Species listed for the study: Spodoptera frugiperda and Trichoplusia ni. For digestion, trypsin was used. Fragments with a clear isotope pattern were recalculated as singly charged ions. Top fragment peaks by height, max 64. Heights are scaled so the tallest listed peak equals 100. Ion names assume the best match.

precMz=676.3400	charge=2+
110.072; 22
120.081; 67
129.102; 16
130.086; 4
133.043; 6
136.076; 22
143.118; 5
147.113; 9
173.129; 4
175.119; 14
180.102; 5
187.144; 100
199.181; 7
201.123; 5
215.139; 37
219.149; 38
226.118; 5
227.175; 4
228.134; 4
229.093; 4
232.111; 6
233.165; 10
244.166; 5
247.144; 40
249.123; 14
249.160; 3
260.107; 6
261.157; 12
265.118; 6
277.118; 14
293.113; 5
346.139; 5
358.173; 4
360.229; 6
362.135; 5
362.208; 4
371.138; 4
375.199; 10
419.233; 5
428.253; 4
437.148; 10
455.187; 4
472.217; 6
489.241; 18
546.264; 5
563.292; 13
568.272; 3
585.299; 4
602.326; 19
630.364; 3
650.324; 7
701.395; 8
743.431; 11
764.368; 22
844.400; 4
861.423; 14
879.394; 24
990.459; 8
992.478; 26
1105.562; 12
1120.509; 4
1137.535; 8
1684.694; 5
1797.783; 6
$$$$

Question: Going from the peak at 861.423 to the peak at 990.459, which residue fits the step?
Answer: The separation is 129.036, consistent with glutamate (E) at residue mass 129.043.

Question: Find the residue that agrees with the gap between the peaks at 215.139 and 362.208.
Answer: A residue mass of 147.068, that of phenylalanine (F), matches the observed gap of 147.069.

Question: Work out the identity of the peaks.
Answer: 147.113 y1 +K, 261.157 y2 +N, 375.199 y3 +N, 489.241 y4 +N, 602.326 y5 +L, 701.395 y6 +V, 861.423 y7 +C[Carbamidomethyl], 990.459 y8 +E, 1137.535 y9 +F, 215.139 b2 +TL, 362.208 b3 +F, 129.102 y1-H2O, 130.086 y1-NH3, 358.173 y3-NH3, 472.217 y4-NH3, 585.299 y5-NH3, 844.400 y7-NH3, 1120.509 y9-NH3, 187.144 a2, 228.134 int. LN, 229.093 int. NN, 232.111 int. C[Carbamidomethyl]V-CO, 249.123 int. FE-CO, 260.107 int. C[Carbamidomethyl]V, 277.118 int. FE, 437.148 int. FEC[Carbamidomethyl], 120.081 immonium F, 133.043 immonium C(cam)

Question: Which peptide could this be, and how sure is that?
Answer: TLFEC[Carbamidomethyl]VLNNNK
P(correct): 99%

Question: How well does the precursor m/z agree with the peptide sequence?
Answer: The m/z calculates to 676.3374, so the error is +3.9 ppm.

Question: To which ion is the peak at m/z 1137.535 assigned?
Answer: At m/z 1137.535: y9, corresponding to the last 9 residues (FECVLNNNK), charge 1+.